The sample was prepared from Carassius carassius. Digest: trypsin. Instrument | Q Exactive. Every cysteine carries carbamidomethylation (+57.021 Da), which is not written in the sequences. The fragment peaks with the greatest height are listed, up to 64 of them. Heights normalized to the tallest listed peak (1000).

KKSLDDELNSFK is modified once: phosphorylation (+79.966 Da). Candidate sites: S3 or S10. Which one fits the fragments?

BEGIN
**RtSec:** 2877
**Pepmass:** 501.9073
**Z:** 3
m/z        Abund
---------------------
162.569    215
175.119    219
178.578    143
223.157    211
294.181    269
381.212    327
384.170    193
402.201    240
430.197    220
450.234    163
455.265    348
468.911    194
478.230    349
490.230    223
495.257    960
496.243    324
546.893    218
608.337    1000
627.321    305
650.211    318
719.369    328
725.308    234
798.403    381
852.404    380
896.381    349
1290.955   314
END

The fragment evidence, y4 at 495.257, y5 at 608.337 and y7 at 852.404, agrees with S3 but not with S10. S3 carries the modification: KKS(+79.97)LDDELNSFK.

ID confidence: near certain, 99%
Interpreted peaks:
| m/z | ion |
|---|---|
| 608.34 | y5 |
| 495.26 | y4 |
| 798.40 | b7-H3PO4 |
| 852.40 | y7 |
| 478.23 | y4-NH3 |
| 896.38 | b7 |
| 719.37 | y6-H2O |
| 381.21 | y3 |
| 294.18 | y2 |
| 384.17 | b6++ |